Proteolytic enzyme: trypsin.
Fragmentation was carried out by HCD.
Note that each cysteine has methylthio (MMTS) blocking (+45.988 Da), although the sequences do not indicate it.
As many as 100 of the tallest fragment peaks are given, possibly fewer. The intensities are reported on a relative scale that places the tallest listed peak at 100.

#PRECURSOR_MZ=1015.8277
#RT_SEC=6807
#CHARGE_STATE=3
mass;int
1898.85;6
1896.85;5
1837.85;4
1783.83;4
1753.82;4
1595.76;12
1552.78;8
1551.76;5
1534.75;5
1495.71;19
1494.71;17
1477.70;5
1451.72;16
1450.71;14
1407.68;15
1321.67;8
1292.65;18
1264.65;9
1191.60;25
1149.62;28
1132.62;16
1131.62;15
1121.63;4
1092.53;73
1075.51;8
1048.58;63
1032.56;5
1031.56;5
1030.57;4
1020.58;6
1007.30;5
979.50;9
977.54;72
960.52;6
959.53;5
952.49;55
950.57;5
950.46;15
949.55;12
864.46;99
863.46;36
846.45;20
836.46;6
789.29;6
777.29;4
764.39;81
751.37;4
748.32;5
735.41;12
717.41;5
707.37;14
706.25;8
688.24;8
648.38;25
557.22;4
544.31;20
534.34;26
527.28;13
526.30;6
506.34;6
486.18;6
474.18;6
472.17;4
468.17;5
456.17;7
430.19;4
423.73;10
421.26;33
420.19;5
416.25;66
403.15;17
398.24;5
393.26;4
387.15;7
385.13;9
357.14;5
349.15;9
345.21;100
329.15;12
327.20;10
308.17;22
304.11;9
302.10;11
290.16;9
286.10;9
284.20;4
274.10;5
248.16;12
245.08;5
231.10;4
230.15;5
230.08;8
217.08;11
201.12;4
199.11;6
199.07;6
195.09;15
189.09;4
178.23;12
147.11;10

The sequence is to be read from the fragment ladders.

Precursor m/z = 1015.8277, charge = 3+, neutral mass = 3044.461 Da.

y series, C-terminal residue first, counted from water plus a proton (19.018):
y1 147.11: +128.09 = K
y2 248.16: +101.05 = T
y3 345.21: +97.05 = P
y4 416.25: +71.04 = A
y5 544.31: +128.06 = Q
y6 707.37: +163.06 = Y
y7 764.39: +57.02 = G
y8 863.46: +99.07 = V
y10 1092.53: +229.07 = perhaps D + N (order unknown)
y11 1191.60: +99.07 = V
y12 1292.65: +101.05 = T
y13 1407.68: +115.03 = D
y14 1494.71: +87.03 = S
y15 1595.76: +101.05 = T
y(n) 1896.85: +301.09 = perhaps D + W (order unknown)
The last y ion falls 1148.62 short of MH+, which corresponds to a stretch that the mass alone does not identify

b series, read from the N-terminus, beginning at a proton (1.007):
b2 195.09: +194.08 = perhaps G + H (order unknown)
b3 308.17: +113.08 = L/I
b4 421.26: +113.09 = L/I
b5 534.34: +113.08 = L/I
b6 648.38: +114.04 = N
b7 735.41: +87.03 = S
b8 864.46: +129.05 = E
b9 977.54: +113.08 = L/I
b10 1048.58: +71.04 = A
b11 1149.62: +101.04 = T
b12 1264.65: +115.03 = perhaps D
b13 1321.67: +57.02 = G
b14 1450.71: +129.04 = E
b15 1551.76: +101.05 = T
b17 1753.82: +202.06 = perhaps A + M, or D + S (order unknown)

Together the steps give <194.08>LLLNSELAT<115.03>GETSDTV<229.07>VGYQAPTK, with each open stretch written as its mass. Mass does not tell L from I, so L stands for either.

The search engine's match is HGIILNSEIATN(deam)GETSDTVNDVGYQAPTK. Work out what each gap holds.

194.08 = HG (calculated 194.080)
115.03 = N(deam) (calculated 115.027)
229.07 = ND (calculated 229.070)
The peptide's calculated mass is 3044.457 Da.

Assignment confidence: confident
Explained peaks:
147.11 → y1
189.09 → int(TS)
195.09 → b2
199.07 → int(SE-18)
199.11 → int(PT)
201.12 → int(TV)
217.08 → int(SE)
230.08 → int(ND)
230.15 → y2-18
231.10 → int(ET)
248.16 → y2
274.10 → int(TN(deam)G)
284.20 → int(GII)
286.10 → int(TSD-18)
290.16 → b3-18
302.10 → int(N(deam)GE)
304.11 → int(TSD)
308.17 → b3
327.20 → y3-18
329.15 → int(VND)
345.21 → y3
349.15 → int(GYQ)
393.26 → a4
398.24 → y4-18
403.15 → int(TN(deam)GE)
416.25 → y4
420.19 → int(GYQA)
421.26 → b4
423.73 → b8-18^2
430.19 → int(DTVN)
506.34 → a5
526.30 → y5-18
527.28 → y5-17
534.34 → b5
544.31 → y5
648.38 → b6
707.37 → y6
717.41 → b7-18
735.41 → b7
764.39 → y7
836.46 → a8
846.45 → b8-18
863.46 → y8
864.46 → b8
949.55 → a9
959.53 → b9-18
960.52 → b9-17
977.54 → b9
1020.58 → a10
1030.57 → b10-18
1031.56 → b10-17
1032.56 → b10-17 M+1
1048.58 → b10
1075.51 → y10-17
1092.53 → y10
1121.63 → a11
1131.62 → b11-18
1132.62 → b11-18 M+1
1149.62 → b11
1191.60 → y11
1264.65 → b12
1292.65 → y12
1321.67 → b13
1407.68 → y13
1450.71 → b14
1451.72 → b14 M+1
1494.71 → y14
1495.71 → y14 M+1
1551.76 → b15
1595.76 → y15
1753.82 → b17
1837.85 → b18-17
1896.85 → y18